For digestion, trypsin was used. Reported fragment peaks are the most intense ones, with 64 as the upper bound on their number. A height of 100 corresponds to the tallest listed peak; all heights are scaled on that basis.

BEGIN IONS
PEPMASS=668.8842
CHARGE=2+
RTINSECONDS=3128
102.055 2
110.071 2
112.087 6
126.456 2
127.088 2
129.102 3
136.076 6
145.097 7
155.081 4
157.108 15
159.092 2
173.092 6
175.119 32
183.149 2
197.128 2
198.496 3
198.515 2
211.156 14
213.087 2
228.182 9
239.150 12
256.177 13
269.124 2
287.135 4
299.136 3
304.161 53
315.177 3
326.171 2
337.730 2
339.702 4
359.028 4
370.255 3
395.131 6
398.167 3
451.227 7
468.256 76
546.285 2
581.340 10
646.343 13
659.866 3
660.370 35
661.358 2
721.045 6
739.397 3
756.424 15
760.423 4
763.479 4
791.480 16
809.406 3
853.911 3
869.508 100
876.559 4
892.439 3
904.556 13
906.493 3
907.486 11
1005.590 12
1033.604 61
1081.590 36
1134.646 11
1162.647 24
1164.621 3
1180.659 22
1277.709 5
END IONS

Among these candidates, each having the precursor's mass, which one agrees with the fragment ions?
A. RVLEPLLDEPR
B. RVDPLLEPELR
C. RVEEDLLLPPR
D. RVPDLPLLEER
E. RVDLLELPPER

RVPDLPLLEER (D). The b and y ion matches total 5 for A, 9 for B, 5 for C, 15 for D and 7 for E.

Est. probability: 0.99
Explained peaks:
ion	m/z
y1+	175.119
y2+	304.161
y4+	546.285
y6+	756.424
y7+	869.508
y9+	1081.590
y10+	1180.659
b2+	256.177
b4+	468.256
b5+	581.340
b6++	339.702
b7+	791.480
b8+	904.556
b9+	1033.604
b10+	1162.647
y1-H2O+	157.108
y2-NH3+	287.135
y6-NH3+	739.397
b2-NH3+	239.150
b4-NH3+	451.227
a2+	228.182
a7+	763.479
a10+	1134.646
parent-NH3++	660.370
internal-VP	197.128
internal-PD	213.087
internal-PDL	326.171
imm(E)	102.055
imm(R-NH3)	112.087